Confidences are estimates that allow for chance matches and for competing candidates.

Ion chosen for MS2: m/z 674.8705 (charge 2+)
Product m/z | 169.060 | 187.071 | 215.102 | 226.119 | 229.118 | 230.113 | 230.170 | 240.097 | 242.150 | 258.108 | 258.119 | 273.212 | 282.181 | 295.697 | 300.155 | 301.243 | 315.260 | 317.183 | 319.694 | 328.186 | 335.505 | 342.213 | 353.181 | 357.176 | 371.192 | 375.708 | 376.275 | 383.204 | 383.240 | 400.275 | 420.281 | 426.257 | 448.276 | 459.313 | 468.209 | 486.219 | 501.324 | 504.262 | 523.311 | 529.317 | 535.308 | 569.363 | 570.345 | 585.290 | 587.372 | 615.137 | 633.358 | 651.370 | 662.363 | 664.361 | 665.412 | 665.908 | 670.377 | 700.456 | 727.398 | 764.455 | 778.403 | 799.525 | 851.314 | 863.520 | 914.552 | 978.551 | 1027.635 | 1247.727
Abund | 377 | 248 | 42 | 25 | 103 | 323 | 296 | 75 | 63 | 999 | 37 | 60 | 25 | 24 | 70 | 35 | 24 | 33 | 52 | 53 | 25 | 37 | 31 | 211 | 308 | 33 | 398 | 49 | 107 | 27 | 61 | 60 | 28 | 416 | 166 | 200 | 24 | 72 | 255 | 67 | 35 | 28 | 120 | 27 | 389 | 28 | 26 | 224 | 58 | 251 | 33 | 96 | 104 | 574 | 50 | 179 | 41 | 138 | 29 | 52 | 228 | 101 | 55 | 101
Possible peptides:
#1 (ac)-SGALDVLQM(ox)K(tmt) [0.99]
Mods: acetylation on the N-terminus, oxidation on M9 and a TMT 6/10/11-plex tag on K10
Elemental formula: C55[13C]4H102N13[15N]O19S
Calculated monoisotopic mass: 1347.7271 Da
Share of listed intensity explained: 78%
Bond coverage: 8 of 9
Protein's organism: Mus musculus
Measured neutral mass: 1347.726 Da
Order taken from the database: S1-G2
Peaks accounted for:
  376.275 y1
  523.311 y2
  651.370 y3
  764.455 y4
  863.520 y5
  978.551 y6
  187.071 b2
  258.108 b3
  371.192 b4
  486.219 b5
  585.290 b6
  459.313 y2-CH4SO
  587.372 y3-CH4SO
  633.358 y3-H2O
  700.456 y4-CH4SO
  799.525 y5-CH4SO
  914.552 y6-CH4SO
  1027.635 y7-CH4SO
  169.060 b2-H2O
  240.097 b3-H2O
  353.181 b4-H2O
  468.209 b5-H2O
  230.113 a3
  215.102 int. DV
  229.118 int. LD
  242.150 int. LQ
  300.155 int. ALD
  328.186 int. LDV
  357.176 int. GALD
  230.170 cleaved tag

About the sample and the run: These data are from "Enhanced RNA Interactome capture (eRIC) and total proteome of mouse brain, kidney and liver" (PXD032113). The sample is from Mus musculus. Organ cryosections UV-crosslinked (254 nm) or not, lysed, poly(A) RNPs captured on LNA2.T beads and RNase-eluted; SP3 digestion, TMT10plex labelling, high-pH fractionation; nano-LC C18 on Orbitrap Fusion Lumos, positive DDA. The sample: strain: C57BL/6J; genotype: wild type. Proteins were digested with trypsin. The instrument used was Orbitrap Fusion Lumos.